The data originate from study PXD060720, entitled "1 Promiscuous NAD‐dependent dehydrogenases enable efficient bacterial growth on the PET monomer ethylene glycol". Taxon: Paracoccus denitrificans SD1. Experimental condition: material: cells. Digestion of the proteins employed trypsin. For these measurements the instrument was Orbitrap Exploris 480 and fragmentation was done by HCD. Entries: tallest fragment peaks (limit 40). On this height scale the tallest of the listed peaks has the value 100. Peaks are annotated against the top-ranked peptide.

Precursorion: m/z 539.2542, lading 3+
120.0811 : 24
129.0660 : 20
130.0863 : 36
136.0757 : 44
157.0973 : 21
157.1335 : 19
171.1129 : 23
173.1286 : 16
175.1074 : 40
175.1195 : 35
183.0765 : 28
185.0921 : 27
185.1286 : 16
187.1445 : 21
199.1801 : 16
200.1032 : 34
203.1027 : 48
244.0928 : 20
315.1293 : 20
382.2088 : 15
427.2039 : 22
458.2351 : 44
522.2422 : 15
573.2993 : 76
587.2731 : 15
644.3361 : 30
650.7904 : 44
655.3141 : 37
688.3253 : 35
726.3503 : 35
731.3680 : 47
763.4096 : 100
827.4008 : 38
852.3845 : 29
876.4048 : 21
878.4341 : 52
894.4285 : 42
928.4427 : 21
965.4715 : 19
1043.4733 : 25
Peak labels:
175.1195  y1
427.2039  y3
655.3141  y5
726.3503  y6
827.4008  y7
928.4427  y8
1043.4733  y9
522.2422  y9^2
650.7904  y12^2
203.1027  b2
185.0921  b2-18
175.1074  a2
Best candidate: TTIGAEDTTADLHDR
Estimated probability: 99%
Modifications: none | Molecular formula: C65H106N20O28 | Theoretical neutral mass: 1614.7485 Da | Matched intensity: 31% | Cleavages seen: 9 of 14 | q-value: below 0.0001 | Order taken from the database: G4-E6, D11-L12, H13-D14